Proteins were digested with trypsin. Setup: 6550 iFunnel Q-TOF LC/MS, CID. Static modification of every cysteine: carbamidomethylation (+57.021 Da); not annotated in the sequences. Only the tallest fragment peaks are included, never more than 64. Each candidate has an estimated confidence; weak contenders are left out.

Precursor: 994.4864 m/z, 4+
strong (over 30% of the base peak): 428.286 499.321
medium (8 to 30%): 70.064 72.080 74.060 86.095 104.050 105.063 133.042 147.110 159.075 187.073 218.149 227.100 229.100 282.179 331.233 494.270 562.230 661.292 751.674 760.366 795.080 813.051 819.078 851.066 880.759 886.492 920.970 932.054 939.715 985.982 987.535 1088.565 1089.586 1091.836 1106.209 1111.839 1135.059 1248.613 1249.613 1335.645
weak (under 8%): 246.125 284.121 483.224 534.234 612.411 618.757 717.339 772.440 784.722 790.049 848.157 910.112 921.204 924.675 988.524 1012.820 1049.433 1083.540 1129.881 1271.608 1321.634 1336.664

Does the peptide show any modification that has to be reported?
Modifications to report: none.

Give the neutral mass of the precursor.
Subtract 1.00728 from the m/z and multiply the result by 4: 3973.916 Da.

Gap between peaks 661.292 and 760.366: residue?
The match is valine (V): gap 99.074, residue mass 99.068.

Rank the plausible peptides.
DAPMFVVGVNEHEYKPELNVVSNASCTTNCLAPLAK 99%

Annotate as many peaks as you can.
70.064 → imm(P)
72.080 → imm(V)
74.060 → y1++
86.095 → imm(L/I)
104.050 → imm(M)
133.042 → imm(C(cam))
147.110 → y1+
159.075 → a2+
187.073 → b2+
218.149 → y2+
227.100 → int PE
229.100 → int PM
282.179 → int LAP
284.121 → b3+
331.233 → y3+
428.286 → y4+
494.270 → y9++
499.321 → y5+
534.234 → a5+
562.230 → b5+
612.411 → y6+
661.292 → b6+
760.366 → b7+
772.440 → y7+
790.049 → b21+++
819.078 → b22+++
880.759 → b24+++
886.492 → y8+
987.535 → y9+
1088.565 → y10+
1135.059 → b20++
1248.613 → y11+
1249.613 → y11+ 13C
1335.645 → y12+

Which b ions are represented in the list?
b2, b3, b5, b6, b7, b20, b21, b22 and b24.